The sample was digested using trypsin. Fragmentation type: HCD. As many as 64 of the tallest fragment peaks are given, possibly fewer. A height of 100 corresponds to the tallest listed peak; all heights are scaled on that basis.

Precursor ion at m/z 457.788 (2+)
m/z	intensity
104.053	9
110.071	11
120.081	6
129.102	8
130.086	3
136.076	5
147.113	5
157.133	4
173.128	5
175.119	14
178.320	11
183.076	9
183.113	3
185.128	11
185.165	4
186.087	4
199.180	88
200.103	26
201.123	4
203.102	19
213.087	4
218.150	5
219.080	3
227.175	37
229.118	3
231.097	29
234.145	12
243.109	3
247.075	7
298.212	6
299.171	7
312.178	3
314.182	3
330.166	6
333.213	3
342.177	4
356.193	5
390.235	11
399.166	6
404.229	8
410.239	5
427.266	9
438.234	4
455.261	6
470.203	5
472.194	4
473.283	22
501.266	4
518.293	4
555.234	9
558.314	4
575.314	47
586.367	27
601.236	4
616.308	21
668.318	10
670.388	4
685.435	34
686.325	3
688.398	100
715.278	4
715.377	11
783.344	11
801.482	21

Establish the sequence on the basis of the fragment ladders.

The precursor at m/z 457.788 with charge 2+ has a neutral mass of 913.561 Da.

y series, C-terminal end first, starting from the mass of water plus a proton (19.018):
y1 147.113: +128.095 = K
y2 234.145: +87.032 = S
y3 333.213: +99.068 = V
y4 390.235: +57.022 = G
y5 518.293: +128.058 = Q
y6 575.314: +57.021 = G
y7 688.398: +113.084 = L/I
y8 801.482: +113.084 = L/I
MH+ minus the last y ion: 113.09 = L/I

The match is the peptide LLLGQGVSK. Its calculated mass is 913.560 Da. Telling L from I takes more than these masses.

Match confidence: very strong
Peak assignments: 147.113: y1 | 234.145: y2 | 333.213: y3 | 390.235: y4 | 518.293: y5 | 575.314: y6 | 688.398: y7 | 801.482: y8 | 227.175: b2 | 129.102: y1-H2O | 130.086: y1-NH3 | 501.266: y5-NH3 | 670.388: y7-H2O | 199.180: a2 | 186.087: internal GQ | 243.109: internal GQG | 299.171: internal LGQ | 342.177: internal GQGV | 356.193: internal LGQG